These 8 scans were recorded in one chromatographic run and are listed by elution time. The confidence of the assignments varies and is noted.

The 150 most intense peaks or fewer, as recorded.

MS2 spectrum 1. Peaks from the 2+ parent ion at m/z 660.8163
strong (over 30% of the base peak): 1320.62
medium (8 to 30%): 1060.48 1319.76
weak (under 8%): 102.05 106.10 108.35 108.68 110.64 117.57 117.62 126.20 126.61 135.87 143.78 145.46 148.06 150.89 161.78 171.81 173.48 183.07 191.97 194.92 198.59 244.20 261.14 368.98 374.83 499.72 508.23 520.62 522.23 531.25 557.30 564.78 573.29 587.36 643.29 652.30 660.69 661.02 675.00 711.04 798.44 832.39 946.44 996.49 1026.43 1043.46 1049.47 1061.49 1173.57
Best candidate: not identified

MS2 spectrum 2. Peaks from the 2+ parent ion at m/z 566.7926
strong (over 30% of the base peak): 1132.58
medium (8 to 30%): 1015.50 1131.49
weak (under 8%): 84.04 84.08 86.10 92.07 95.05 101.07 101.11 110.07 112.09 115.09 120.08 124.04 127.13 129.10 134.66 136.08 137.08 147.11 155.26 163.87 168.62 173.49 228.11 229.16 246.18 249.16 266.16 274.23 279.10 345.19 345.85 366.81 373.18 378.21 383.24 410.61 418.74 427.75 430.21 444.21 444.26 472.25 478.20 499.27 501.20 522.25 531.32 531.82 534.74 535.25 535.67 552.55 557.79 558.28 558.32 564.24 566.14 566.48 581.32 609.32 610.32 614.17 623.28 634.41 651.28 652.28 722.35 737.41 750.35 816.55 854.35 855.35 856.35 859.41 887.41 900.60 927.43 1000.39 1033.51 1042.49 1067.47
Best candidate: YDERSVHKV
ID confidence: 0.95
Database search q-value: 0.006; Taxon: Homo sapiens
Assigned peaks: immonium E-H2O (84.04) | immonium K-NH3 (84.08) | immonium K (101.11) | immonium H (110.07) | immonium R-NH3 (112.09) | immonium Y (136.08) | immonium Y M+1 (137.08) | y(2)-NH3 (229.16) | y(2) (246.18) | b(2) (279.10) | y(3) (383.24) | y(7)-H2O²⁺ (418.74) | y(7)²⁺ (427.75) | b(7)²⁺ (444.21) | precursor-H2O²⁺ (557.79) | precursor-NH3²⁺ (558.28) | b(4) (564.24) | a(5) (623.28) | b(5) (651.28) | b(5) M+1 (652.28) | a(6) (722.35) | b(6) (750.35) | a(7) (859.41) | b(7) (887.41) | b(8) (1015.50) | precursor (1132.58)

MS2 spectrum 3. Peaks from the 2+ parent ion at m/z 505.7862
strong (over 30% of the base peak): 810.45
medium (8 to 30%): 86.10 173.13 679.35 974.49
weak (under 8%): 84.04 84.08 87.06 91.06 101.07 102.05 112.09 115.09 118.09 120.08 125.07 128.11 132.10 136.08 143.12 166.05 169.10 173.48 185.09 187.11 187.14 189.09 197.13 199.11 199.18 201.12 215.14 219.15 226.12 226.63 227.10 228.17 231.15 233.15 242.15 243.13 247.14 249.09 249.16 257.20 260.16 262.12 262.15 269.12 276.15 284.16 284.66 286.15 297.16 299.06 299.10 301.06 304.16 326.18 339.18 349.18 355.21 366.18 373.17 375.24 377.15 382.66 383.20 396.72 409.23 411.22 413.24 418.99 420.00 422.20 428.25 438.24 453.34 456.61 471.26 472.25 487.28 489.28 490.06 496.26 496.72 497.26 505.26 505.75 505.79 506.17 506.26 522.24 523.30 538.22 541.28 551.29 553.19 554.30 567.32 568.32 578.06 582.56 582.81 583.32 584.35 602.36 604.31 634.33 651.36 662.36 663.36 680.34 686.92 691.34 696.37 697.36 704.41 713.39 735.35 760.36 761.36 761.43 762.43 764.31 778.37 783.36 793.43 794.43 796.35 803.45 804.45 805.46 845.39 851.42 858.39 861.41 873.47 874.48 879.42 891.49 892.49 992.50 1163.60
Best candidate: SIPERPAQL
ID confidence: 0.90
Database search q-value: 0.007; Taxon: Homo sapiens
Assigned peaks: immonium E-H2O (84.04) | immonium L/I (86.10) | immonium Q (101.07) | immonium E (102.05) | immonium R-NH3 (112.09) | y(1) (132.10) | int. PA (169.10) | a(2) (173.13) | int. PE-CO (199.11) | b(2) (201.12) | int. PE (227.10) | y(2)-H2O (242.15) | y(2)-NH3 (243.13) | y(2) (260.16) | int. ER (286.15) | int. PAQ (297.16) | int. PER (383.20) | y(7)-H2O²⁺ (396.72) | y(4)-NH3 (411.22) | y(4) (428.25) | precursor²⁺ (505.79) | int. PERPA (551.29) | y(5)-NH3 (567.32) | y(5)-NH3 M+1 (568.32) | b(5) (583.32) | y(5) (584.35) | int. PERPAQ (679.35) | y(6)-NH3 (696.37) | y(6) (713.39) | y(7) (810.45)
Probable second peptide in the scan: KVFNDSSTL, charge 2, m/z 505.76; its peaks: b(2) (228.17) | y(2) (233.15) | b(3) (375.24) | b(4) (489.28) | y(5) (522.24) | b(5) (604.31) | b(6) (691.34) | b(7) (778.37) | y(7) (783.36) | b(8) (879.42)

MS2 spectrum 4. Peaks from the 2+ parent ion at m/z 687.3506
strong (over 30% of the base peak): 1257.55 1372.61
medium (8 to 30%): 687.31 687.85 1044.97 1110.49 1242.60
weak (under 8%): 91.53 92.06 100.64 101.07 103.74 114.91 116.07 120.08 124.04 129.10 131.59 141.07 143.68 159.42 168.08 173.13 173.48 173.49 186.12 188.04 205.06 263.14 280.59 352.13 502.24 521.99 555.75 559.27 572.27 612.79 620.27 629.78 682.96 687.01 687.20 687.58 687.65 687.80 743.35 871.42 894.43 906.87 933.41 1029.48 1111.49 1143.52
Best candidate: SLKDDPSQSANVL
ID confidence: 0.90
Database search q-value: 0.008; Taxon: Staphylococcus aureus
Assigned peaks: immonium Q (101.07) | a(2) (173.13) | b(5) (559.27) | b(11)²⁺ (572.27) | b(12)-H2O²⁺ (612.79) | b(7) (743.35) | b(8) (871.42) | b(10) (1029.48) | b(11) (1143.52) | b(12) (1242.60)

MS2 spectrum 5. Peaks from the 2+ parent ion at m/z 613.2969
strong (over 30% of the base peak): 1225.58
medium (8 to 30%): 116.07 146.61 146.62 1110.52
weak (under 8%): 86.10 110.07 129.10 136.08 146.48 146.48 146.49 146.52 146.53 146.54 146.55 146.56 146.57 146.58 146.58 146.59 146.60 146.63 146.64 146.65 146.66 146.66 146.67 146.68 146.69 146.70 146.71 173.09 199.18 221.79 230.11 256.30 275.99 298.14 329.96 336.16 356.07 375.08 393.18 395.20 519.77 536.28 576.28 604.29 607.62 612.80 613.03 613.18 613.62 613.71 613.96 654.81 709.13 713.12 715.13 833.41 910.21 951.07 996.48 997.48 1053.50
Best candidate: LLGDHPAEYGGP
ID confidence: 0.90
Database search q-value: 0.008; Taxon: Homo sapiens
Assigned peaks: immonium L/I (86.10) | immonium H (110.07) | y(1) (116.07) | immonium Y (136.08) | y(2) (173.09) | a(2) (199.18) | y(3) (230.11) | int. PAE (298.14) | y(4) (393.18) | b(5) (536.28) | precursor-H2O²⁺ (604.29) | b(8) (833.41) | b(9) (996.48) | b(9) M+1 (997.48) | b(10) (1053.50) | b(11) (1110.52) | precursor (1225.58)

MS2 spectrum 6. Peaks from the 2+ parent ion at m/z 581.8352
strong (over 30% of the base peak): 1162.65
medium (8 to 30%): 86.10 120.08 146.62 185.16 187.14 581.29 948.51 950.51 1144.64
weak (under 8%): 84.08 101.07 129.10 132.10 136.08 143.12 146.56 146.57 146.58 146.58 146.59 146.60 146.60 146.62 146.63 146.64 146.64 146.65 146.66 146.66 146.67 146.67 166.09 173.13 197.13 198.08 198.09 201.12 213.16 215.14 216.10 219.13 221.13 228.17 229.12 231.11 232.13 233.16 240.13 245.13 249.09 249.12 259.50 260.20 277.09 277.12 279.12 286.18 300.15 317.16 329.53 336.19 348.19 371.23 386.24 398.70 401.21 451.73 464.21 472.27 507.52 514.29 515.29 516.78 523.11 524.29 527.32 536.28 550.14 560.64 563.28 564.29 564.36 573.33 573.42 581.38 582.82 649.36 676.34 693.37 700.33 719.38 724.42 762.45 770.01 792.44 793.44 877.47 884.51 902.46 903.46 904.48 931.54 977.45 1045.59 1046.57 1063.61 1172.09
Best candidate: VLGTVKWFNV
ID confidence: 0.95
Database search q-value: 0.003
Assigned peaks: immonium K-NH3 (84.08) | immonium L/I (86.10) | immonium F (120.08) | a(2) (185.16) | b(2) (213.16) | y(2) (232.13) | b(4) (371.23) | int. GTVK (386.24) | b(9)-H2O²⁺ (514.29) | precursor-NH3²⁺ (573.33) | y(5)-NH3 (676.34) | y(5) (693.37) | y(6) (792.44) | y(6) M+1 (793.44) | b(8) (931.54) | y(8) (950.51) | b(9) (1045.59) | y(9)-NH3 (1046.57)
Probable second peptide in the scan: TLADIIM[+15.9949]EKL, charge 2, m/z 581.82; its peaks: y(1) (132.10) | b(2) (215.14) | y(2) (260.20) | b(3) (286.18) | b(4) (401.21) | y(4) (536.28) | y(5) (649.36) | y(6) (762.45) | y(7) (877.47) | y(8) (948.51)

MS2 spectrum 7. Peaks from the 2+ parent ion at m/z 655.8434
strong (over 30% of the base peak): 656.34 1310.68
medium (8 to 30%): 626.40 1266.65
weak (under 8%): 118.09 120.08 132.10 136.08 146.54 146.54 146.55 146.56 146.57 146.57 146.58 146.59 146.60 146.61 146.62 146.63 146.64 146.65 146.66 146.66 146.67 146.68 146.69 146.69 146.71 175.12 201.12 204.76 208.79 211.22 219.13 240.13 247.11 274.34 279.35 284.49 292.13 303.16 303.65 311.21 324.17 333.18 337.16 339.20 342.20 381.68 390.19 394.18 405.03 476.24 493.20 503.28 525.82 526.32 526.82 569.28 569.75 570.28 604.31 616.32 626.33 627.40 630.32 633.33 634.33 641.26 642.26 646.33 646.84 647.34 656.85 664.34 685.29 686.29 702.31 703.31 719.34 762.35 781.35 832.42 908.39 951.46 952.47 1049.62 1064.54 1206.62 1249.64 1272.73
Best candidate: none found

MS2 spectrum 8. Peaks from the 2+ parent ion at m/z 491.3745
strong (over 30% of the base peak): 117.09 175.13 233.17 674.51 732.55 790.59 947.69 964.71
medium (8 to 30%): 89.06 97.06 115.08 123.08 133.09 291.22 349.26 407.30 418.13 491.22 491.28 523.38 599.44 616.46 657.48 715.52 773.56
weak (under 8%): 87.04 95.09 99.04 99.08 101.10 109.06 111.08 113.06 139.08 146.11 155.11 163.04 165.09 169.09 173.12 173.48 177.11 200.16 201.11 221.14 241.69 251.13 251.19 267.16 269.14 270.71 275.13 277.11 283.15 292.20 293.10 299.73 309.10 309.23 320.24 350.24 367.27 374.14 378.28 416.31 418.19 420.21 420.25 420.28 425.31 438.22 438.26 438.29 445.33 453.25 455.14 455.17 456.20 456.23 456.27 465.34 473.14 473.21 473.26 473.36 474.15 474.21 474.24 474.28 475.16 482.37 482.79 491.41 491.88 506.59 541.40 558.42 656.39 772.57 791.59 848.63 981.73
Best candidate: unidentified

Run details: The analysed material came from Homo sapiens. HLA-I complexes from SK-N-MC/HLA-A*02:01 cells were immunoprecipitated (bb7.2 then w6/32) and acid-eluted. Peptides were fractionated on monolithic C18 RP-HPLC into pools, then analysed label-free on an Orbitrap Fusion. Sample conditions: run type: fraction series; strain: SK-N-MC expressing HLA-A*02:01; material: cells; health: Ewing sarcoma; treatment: untreated; extract: HLA class I peptides (bb7.2 immunoprecipitation); fraction: 5. The peptides were not produced by a protease digestion step. Spectrometer: Orbitrap Fusion.